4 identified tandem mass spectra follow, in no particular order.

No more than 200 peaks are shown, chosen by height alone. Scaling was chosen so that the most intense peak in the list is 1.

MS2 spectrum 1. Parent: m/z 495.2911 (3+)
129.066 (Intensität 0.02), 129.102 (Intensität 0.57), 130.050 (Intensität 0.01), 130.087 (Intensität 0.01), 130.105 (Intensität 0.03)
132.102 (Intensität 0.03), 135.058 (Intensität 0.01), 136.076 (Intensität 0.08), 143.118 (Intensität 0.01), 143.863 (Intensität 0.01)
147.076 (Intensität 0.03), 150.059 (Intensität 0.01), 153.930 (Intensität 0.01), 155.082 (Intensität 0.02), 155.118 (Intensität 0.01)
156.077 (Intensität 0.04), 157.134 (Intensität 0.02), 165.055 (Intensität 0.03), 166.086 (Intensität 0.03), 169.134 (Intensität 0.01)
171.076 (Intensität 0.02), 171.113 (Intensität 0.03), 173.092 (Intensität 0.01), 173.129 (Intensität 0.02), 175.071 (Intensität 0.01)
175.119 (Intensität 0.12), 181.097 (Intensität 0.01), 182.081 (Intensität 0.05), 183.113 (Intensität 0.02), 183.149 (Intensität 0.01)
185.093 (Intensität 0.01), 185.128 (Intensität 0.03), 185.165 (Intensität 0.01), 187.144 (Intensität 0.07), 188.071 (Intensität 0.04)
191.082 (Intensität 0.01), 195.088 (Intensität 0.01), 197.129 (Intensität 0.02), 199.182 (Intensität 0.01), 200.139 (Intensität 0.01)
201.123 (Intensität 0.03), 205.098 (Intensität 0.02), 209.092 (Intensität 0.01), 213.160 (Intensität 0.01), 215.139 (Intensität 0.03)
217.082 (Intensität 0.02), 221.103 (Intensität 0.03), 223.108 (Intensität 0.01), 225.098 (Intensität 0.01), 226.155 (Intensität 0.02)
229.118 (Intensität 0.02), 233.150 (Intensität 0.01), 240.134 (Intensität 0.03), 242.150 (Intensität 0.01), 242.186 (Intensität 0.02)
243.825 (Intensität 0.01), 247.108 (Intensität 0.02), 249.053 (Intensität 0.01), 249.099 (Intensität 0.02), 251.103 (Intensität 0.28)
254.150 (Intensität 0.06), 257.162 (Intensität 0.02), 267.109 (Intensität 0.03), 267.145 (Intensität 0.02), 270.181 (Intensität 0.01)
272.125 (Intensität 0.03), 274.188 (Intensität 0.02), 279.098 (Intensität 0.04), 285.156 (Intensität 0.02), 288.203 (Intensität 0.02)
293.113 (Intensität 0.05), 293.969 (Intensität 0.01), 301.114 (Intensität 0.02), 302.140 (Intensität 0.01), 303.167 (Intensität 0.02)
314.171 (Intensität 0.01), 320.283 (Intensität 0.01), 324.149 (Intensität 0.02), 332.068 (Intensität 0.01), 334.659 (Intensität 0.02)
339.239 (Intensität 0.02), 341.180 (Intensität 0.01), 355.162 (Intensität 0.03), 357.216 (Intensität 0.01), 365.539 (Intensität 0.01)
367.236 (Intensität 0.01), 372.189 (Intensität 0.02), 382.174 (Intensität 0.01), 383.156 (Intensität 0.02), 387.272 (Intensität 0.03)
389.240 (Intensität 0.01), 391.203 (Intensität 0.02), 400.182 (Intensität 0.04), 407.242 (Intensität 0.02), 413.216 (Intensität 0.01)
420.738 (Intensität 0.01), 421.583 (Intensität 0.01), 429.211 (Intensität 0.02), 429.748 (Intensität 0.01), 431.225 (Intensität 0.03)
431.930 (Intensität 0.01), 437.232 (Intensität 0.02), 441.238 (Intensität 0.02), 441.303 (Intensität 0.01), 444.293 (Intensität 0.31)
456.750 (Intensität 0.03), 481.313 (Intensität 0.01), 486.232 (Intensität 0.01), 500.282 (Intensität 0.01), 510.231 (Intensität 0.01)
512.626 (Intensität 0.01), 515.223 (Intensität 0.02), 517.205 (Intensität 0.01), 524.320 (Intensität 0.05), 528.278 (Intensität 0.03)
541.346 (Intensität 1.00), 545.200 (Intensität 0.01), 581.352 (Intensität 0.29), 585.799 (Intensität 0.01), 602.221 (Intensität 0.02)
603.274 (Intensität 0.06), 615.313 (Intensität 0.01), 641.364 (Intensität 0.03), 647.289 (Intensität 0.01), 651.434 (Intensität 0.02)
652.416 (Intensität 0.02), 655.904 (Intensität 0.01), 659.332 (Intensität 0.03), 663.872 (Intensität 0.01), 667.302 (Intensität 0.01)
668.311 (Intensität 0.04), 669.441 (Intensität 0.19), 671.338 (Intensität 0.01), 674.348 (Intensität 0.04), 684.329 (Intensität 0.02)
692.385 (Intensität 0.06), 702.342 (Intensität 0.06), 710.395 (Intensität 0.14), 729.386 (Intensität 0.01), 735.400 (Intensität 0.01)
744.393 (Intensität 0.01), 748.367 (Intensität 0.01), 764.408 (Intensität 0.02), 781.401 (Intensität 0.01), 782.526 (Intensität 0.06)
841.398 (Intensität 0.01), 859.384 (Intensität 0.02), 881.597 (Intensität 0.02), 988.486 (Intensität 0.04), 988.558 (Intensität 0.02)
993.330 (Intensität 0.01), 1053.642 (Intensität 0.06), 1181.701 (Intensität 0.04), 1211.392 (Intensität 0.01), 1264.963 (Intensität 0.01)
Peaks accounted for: 175.119 [y1], 288.203 [y2], 387.272 [y3], 444.293 [y4], 541.346 [y5], 669.441 [y6], 782.526 [y7], 881.597 [y8], 441.303 [y8²⁺], 1053.642 [y10], 1181.701 [y11], 175.071 [b2], 303.167 [b3], 431.225 [b4], 603.274 [b6], 302.140 [b6²⁺], 702.342 [b7], 524.320 [y5-NH3], 652.416 [y6-NH3], 285.156 [b3-H2O], 413.216 [b4-H2O], 684.329 [b7-H2O], 147.076 [a2], 674.348 [a7], 155.082 [int(PG)], 185.165 [int(VI-CO)], 213.160 [int(VI)], 226.155 [int(KP)], 242.186 [int(IK)], 254.150 [int(PGV)], 257.162 [int(KQ)], 270.181 [int(GVI)], 272.125 [int(GDV)], 301.114 [int(QGD)], 339.239 [int(IKP)], 367.236 [int(PGVI)], 400.182 [int(QGDV)], 429.211 [int(KQGD)]
Top candidate: SSKQGDVIKPGVIR
Probability correct: 0.99
Close rivals: n/a
Elemental formula: C64H114N20O20 | Calculated monoisotopic mass: 1482.8518 Da | Backbone bonds with an ion: 11 of 13 | Taxon: Caenorhabditis elegans

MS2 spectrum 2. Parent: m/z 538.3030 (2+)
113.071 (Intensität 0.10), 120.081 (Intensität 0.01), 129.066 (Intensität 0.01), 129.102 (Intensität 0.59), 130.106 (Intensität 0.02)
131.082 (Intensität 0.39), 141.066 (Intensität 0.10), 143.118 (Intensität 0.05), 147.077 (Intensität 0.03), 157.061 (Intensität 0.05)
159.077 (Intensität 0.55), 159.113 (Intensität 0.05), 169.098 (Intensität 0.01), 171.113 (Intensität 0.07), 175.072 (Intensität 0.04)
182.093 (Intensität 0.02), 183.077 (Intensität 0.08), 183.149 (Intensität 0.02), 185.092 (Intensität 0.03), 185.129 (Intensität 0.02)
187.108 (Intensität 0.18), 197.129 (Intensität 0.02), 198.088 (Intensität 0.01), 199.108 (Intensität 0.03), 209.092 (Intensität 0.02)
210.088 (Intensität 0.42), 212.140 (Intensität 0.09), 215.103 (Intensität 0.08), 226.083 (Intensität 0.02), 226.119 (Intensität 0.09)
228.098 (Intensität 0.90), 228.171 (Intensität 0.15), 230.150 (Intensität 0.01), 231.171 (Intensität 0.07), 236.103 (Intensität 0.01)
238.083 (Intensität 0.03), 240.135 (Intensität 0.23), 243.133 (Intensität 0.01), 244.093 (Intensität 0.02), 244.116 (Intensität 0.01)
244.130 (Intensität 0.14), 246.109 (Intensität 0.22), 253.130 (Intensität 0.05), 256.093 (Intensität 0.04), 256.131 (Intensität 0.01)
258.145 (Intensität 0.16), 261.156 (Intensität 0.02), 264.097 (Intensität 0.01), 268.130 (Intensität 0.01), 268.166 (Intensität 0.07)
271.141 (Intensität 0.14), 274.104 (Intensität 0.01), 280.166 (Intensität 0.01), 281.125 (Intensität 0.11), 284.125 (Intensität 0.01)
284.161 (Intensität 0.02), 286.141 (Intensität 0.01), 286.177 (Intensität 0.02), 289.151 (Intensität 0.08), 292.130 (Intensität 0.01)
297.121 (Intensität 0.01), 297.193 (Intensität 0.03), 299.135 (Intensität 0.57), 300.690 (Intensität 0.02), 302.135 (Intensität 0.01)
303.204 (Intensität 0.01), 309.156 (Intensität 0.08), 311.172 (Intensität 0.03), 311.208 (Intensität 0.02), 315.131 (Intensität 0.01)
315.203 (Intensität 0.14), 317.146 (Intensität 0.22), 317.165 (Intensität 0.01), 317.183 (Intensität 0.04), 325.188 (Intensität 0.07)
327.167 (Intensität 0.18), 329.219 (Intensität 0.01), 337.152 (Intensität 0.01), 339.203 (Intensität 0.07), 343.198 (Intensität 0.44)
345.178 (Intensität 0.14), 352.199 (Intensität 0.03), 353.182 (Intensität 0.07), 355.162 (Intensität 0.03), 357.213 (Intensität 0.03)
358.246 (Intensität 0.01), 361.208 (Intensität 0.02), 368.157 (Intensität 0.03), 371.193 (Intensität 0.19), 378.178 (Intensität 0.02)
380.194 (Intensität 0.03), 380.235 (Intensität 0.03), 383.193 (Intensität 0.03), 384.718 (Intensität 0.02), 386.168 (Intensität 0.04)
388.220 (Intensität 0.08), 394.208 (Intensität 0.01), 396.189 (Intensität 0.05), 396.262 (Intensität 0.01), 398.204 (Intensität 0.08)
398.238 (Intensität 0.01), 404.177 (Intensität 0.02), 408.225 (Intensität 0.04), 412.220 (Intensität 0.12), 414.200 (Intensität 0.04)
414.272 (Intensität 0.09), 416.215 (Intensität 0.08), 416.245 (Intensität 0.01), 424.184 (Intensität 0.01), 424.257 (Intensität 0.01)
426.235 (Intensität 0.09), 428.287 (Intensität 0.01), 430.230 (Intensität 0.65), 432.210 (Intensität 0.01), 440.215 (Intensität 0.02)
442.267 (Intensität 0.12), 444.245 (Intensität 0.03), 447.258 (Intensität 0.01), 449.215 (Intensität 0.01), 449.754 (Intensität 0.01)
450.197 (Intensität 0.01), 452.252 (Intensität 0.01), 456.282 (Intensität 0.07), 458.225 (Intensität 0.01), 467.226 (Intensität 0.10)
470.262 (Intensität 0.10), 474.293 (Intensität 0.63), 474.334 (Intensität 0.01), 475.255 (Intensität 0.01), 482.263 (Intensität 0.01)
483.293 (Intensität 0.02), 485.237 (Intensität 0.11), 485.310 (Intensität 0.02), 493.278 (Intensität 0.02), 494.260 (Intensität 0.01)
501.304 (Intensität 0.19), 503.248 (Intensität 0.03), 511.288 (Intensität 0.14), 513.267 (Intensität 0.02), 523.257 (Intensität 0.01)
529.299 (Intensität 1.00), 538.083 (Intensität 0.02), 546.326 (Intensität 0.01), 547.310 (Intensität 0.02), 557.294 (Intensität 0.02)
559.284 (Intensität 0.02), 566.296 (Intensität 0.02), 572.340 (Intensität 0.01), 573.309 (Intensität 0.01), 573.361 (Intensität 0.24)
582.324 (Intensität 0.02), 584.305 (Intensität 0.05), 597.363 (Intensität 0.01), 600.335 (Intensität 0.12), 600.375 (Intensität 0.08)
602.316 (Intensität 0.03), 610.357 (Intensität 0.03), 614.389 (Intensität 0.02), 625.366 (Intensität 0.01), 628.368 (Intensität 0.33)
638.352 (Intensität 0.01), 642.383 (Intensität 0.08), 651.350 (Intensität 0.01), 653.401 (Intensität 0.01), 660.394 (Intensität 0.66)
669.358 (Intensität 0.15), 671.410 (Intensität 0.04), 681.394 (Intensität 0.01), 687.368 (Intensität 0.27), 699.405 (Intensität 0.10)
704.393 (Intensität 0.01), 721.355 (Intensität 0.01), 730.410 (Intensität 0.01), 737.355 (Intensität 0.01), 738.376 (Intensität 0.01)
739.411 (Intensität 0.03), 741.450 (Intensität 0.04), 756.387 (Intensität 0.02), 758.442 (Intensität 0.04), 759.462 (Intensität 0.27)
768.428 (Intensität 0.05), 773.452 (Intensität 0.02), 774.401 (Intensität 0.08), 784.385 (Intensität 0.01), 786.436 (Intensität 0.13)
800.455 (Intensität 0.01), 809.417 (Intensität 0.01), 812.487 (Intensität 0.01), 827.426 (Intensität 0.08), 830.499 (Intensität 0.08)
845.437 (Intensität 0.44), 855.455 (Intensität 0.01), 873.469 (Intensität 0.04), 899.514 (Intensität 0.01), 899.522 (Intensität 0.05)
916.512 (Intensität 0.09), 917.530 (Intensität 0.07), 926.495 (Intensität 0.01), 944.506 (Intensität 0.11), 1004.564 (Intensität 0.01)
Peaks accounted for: 231.171 [y2], 474.293 [y4], 573.361 [y5], 660.394 [y6], 759.462 [y7], 380.235 [y7²⁺], 830.499 [y8], 917.530 [y9], 1004.564 [y10], 159.077 [b2], 246.109 [b3], 317.146 [b4], 416.215 [b5], 503.248 [b6], 602.316 [b7], 730.410 [b8], 845.437 [b9], 944.506 [b10], 456.282 [y4-H2O], 642.383 [y6-H2O], 741.450 [y7-H2O], 812.487 [y8-H2O], 899.522 [y9-H2O], 141.066 [b2-H2O], 228.098 [b3-H2O], 299.135 [b4-H2O], 398.204 [b5-H2O], 485.237 [b6-H2O], 584.305 [b7-H2O], 827.426 [b9-H2O], 926.495 [b10-H2O], 131.082 [a2], 289.151 [a4], 388.220 [a5], 475.255 [a6], 916.512 [a10], 529.299 [prec-H2O²⁺], 143.118 [int(AV-CO)], 147.077 [int(SS-CO)], 157.061 [int(SS-H2O)], 159.113 [int(VS-CO)], 169.098 [int(VS-H2O)], 171.113 [int(AV)], 175.072 [int(SS)], 187.108 [int(VS)], 215.103 [int(DV)], 228.171 [int(VK)], 240.135 [int(SAV-H2O)], 244.130 [int(KD)], 258.145 [int(SAV)], 268.166 [int(VSV-H2O)], 286.177 [int(VSV)], 297.193 [int(SVK-H2O)], 315.203 [int(SVK)], 343.198 [int(VKD)], 345.178 [int(SSAV)], 357.213 [int(AVSV)], 414.272 [int(VSVK)], 430.230 [int(SVKD)], 442.267 [int(VKDV)]
Top candidate: ASSAVSVKDVL
Probability correct: 0.99
Close rivals: n/a
Elemental formula: C46H82N12O17 | Calculated monoisotopic mass: 1074.5921 Da | Backbone bonds with an ion: 10 of 10 | Taxon: Caenorhabditis elegans

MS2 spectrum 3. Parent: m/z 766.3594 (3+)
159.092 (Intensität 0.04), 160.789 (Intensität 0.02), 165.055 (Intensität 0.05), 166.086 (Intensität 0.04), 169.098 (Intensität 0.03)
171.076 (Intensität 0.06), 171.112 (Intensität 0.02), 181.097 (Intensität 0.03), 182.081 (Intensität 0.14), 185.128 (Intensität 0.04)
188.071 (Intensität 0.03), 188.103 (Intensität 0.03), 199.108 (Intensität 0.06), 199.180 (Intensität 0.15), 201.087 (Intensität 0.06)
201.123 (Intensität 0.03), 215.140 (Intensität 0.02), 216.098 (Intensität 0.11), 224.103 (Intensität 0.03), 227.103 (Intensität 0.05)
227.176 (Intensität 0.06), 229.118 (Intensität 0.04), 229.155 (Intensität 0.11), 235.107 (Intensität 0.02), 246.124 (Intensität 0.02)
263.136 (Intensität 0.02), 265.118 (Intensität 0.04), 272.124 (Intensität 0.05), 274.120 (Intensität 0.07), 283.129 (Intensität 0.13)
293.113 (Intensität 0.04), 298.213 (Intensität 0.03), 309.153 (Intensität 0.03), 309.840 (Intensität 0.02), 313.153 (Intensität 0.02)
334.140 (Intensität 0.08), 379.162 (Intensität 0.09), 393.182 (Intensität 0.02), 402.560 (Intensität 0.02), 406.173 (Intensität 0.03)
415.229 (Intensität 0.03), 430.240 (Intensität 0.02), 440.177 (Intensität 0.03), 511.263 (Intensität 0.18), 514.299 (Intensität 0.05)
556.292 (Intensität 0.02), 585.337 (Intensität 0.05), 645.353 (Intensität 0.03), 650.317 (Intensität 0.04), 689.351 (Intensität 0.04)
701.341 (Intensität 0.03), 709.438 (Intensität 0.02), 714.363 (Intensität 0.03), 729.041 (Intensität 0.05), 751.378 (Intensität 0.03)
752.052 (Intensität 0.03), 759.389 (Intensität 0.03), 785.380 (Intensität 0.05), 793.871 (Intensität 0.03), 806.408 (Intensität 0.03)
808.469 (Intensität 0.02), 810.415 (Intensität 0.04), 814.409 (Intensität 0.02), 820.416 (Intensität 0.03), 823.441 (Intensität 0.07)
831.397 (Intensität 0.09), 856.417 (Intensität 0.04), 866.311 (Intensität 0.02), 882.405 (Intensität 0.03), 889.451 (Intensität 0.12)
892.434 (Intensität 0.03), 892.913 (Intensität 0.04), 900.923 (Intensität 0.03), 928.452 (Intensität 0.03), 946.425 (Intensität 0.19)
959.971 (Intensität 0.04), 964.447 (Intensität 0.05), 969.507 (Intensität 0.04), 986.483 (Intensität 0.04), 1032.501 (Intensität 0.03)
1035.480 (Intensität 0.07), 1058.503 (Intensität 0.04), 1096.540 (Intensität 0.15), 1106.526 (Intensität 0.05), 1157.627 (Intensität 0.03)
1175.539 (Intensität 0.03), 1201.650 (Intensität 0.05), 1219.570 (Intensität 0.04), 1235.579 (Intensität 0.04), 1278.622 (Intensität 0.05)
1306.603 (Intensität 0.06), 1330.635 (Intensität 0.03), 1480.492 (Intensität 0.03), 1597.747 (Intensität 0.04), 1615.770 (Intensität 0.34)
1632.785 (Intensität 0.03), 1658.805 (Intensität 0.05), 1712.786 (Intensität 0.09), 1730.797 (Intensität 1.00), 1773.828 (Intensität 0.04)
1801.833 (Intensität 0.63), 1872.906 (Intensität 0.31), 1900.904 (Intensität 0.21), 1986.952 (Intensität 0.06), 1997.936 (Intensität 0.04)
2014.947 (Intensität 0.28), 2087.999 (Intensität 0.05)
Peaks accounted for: 182.081 [y1], 283.129 [y2], 831.397 [b8], 946.425 [b9], 1330.635 [b12], 701.341 [b13²⁺], 1615.770 [b15], 1730.797 [b16], 1801.833 [b17], 1900.904 [b18], 2014.947 [b19], 1058.503 [b20²⁺], 265.118 [y2-H2O], 379.162 [y3-H2O], 1597.747 [b15-H2O], 1712.786 [b16-H2O], 892.913 [b17-NH3²⁺], 1997.936 [b19-NH3], 1773.828 [a17], 1872.906 [a18], 1986.952 [a19], 171.112 [int(AV)], 188.103 [int(SQ-CO)], 201.123 [int(ID-CO)], 216.098 [int(SQ)], 229.118 [int(ID)]
Top candidate: GSSQSRIDDVERAVDDAVNTY
Probability correct: 0.99
Close rivals: n/a
Elemental formula: C93H149N29O39 | Calculated monoisotopic mass: 2296.0567 Da | Backbone bonds with an ion: 10 of 20 | Taxon: Caenorhabditis elegans

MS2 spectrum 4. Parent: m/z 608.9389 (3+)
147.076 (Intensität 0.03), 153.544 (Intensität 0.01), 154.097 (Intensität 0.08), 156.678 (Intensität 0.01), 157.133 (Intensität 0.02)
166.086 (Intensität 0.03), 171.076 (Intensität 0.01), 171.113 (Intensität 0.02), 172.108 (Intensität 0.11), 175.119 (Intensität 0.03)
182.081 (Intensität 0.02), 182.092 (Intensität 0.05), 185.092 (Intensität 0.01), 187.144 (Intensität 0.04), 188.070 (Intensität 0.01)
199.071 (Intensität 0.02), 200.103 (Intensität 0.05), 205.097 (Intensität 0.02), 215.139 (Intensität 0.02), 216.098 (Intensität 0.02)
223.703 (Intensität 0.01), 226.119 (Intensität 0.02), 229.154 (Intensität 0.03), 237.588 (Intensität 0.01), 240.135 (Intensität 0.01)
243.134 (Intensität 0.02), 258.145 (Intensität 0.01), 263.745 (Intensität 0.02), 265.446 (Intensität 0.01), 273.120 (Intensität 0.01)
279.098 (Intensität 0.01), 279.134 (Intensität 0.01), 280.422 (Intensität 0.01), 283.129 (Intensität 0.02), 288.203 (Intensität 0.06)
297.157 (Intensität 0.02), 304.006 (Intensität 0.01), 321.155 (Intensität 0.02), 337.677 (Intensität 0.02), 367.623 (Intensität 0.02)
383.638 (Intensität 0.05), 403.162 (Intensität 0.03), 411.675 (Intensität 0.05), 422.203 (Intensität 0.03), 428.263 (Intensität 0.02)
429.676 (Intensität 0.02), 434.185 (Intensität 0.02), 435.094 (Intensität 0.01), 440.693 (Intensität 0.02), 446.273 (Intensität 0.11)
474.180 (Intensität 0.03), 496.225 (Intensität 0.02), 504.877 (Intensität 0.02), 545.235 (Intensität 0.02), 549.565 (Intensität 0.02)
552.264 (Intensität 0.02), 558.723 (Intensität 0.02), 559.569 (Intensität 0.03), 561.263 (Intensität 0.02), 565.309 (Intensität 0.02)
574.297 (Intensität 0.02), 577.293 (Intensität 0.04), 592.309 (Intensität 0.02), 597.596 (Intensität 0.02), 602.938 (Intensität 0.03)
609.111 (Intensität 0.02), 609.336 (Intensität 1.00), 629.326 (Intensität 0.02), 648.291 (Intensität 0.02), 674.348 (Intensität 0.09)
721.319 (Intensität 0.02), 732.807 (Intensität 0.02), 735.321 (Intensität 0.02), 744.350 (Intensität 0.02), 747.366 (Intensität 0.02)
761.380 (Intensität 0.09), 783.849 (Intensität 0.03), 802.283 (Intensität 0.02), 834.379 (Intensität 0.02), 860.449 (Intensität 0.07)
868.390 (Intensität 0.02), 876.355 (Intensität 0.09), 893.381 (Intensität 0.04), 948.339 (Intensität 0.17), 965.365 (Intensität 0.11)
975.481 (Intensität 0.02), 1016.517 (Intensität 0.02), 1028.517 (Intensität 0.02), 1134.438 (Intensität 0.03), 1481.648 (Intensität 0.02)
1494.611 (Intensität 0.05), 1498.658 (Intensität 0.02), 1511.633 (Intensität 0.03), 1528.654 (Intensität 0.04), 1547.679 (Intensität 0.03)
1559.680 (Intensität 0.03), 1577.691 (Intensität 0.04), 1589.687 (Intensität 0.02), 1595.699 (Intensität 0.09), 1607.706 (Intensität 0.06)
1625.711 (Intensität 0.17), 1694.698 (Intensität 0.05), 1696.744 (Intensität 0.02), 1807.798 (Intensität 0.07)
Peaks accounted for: 288.203 [y2], 577.293 [y5], 674.348 [y6], 337.677 [y6²⁺], 761.380 [y7], 860.449 [y8], 721.319 [y14²⁺], 1528.654 [y15], 1625.711 [y16], 1696.744 [y17], 200.103 [b2], 297.157 [b3], 965.365 [b10], 744.350 [y7-NH3], 1511.633 [y15-NH3], 1607.706 [y16-H2O], 182.092 [b2-H2O], 948.339 [b10-NH3], 1134.438 [b12-NH3], 172.108 [a2], 602.938 [prec-H2O³⁺], 273.120 [int(SGQ)]
Top candidate: QAPSGSGQVDVSPSSDRL plus a calcium ion in place of two protons (+37.947 Da), site not determined
Probability correct: 0.90
Close rivals: n/a
Taxon: Caenorhabditis elegans

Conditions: In terms of species, the sample is from Caenorhabditis elegans. Digestion of the proteins employed chymotrypsin.